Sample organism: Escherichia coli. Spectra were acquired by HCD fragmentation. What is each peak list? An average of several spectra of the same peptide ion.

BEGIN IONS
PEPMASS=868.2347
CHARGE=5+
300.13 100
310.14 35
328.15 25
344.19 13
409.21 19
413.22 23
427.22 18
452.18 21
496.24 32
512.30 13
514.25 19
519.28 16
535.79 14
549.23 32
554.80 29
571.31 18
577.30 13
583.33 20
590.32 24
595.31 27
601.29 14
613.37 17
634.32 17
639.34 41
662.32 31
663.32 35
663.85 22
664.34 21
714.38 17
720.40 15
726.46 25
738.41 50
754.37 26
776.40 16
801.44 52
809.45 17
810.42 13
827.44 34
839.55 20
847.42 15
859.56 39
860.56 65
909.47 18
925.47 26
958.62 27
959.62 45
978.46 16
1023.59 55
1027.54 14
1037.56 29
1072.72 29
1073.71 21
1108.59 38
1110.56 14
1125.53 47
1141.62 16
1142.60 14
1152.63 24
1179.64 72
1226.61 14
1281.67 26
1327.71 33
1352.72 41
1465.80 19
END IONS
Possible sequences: {"LADPLEVGELAAFLASDESSYLTGTQN(deam)VIDGGSTLPETVSVGI": "possible, 60%"}
Fragment matches: 639.34 -> b6, 720.40 -> b7-18, 738.41 -> b7, 801.44 -> y8, 1037.56 -> b10, 1108.59 -> b11, 1141.62 -> y12-18, 1179.64 -> b12